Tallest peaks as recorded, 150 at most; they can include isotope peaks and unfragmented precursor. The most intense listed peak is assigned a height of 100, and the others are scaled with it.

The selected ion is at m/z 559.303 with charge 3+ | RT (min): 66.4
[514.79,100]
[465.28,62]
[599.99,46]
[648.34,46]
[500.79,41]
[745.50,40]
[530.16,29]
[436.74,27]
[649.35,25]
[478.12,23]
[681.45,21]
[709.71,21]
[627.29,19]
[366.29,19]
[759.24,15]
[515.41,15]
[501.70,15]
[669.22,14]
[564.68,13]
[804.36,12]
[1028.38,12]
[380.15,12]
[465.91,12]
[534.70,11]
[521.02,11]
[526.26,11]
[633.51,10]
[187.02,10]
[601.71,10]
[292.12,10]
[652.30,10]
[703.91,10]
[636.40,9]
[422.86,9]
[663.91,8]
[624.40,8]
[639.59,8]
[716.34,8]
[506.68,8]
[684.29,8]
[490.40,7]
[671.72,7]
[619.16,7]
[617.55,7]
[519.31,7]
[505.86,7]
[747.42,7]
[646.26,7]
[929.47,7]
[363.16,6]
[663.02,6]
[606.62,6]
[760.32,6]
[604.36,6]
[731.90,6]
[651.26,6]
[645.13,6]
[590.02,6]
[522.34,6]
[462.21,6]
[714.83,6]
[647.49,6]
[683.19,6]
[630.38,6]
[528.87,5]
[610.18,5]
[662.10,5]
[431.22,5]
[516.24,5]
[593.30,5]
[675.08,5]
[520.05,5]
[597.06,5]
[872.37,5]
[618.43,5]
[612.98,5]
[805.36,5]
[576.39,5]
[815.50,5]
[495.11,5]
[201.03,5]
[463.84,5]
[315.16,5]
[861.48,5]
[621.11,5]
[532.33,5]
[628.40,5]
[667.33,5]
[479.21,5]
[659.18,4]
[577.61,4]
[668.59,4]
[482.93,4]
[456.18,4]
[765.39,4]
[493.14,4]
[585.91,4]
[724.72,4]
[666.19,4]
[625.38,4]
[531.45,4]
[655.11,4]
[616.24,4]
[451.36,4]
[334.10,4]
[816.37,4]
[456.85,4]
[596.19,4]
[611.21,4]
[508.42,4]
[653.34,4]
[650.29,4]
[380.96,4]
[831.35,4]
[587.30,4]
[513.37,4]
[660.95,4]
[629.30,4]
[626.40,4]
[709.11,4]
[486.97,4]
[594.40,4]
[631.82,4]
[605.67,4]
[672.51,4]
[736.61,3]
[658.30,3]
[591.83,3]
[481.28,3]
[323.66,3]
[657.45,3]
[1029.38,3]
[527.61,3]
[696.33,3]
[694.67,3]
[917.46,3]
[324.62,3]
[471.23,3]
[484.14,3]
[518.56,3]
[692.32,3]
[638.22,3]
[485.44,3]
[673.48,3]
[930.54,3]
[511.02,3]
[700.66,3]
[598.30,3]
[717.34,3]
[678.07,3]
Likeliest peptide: DAQHHGILGVVAYKPA, probability 99%
Matched intensity: 40%
From protein: Eukaryotic translation initiation factor 3 subunit D (moe1, O94236)
Position in protein: 485-500
Species: Schizosaccharomyces pombe
Residues whose order the peaks leave open: A2-G6, Y13-A16
Interpreted peaks: {"187.02": "y2 or b2", "380.15": "b7^2", "436.74": "b8^2", "465.28": "b9^2", "478.12": "y4", "479.21": "y4 13C", "514.79": "b10^2", "521.02": "y15^3", "564.68": "b11^2", "599.99": "b12^2", "646.26": "b6", "648.34": "y6", "649.35": "y6 13C", "681.45": "y13^2 or b13^2", "745.50": "y14^2 or b14^2", "747.42": "y7", "759.24": "b7", "760.32": "b7 13C", "804.36": "y8", "805.36": "y8 13C", "872.37": "b8", "917.46": "y9", "1028.38": "b10", "1029.38": "b10 13C"}

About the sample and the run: The analysed material came from Schizosaccharomyces pombe OY26. Conditions of this sample: strain: oy26; material: whole cell lysate; extract: in-gel digest with AspN. The proteins had been digested by Asp-N. Fragmentation was carried out by CID, with LTQ Orbitrap Elite as the instrument. MS2 resolution: low (0.5 m/z tolerance).